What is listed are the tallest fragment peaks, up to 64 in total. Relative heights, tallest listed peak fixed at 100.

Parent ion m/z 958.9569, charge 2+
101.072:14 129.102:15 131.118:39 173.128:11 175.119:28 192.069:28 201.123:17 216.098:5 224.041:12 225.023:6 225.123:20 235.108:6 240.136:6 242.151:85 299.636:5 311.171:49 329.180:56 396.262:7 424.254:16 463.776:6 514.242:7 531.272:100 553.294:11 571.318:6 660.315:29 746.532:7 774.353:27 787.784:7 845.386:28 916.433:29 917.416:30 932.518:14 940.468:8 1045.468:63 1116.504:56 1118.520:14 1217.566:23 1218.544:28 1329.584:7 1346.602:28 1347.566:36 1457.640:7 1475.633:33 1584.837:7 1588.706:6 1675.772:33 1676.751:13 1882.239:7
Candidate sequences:
* LQSLQ(+0.98)ETAEAANEPMQR, probability 98%
PTMs: deamidation on Q5
Explained intensity: 73%
Organism: Bacillus subtilis
Observed mass: 1915.899 Da
Matched peaks: 101.072 = immonium Q | 173.128 = internal SL-CO | 175.119 = y1 | 201.123 = internal SL | 216.098 = internal QS | 225.123 = b2-NH3 | 242.151 = b2 | 311.171 = b3-H2O | 329.180 = b3 | 424.254 = b4-H2O | 514.242 = y4-NH3 | 531.272 = y4 | 553.294 = b5-H2O | 571.318 = b5 | 660.315 = y5 | 774.353 = y6 | 845.386 = y7 | 916.433 = y8 | 1045.468 = y9 | 1116.504 = y10 | 1217.566 = y11 | 1329.584 = y12-NH3 | 1346.602 = y12 | 1457.640 = y13-H2O | 1475.633 = y13 | 1588.706 = y14 | 1675.772 = y15

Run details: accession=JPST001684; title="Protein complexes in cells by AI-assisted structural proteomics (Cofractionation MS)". The biological source of the sample is Bacillus subtilis subsp. subtilis str. 168. Conditions of this sample: strain: 168. The proteins had been digested by trypsin. Tandem mass spectra were obtained on Q Exactive.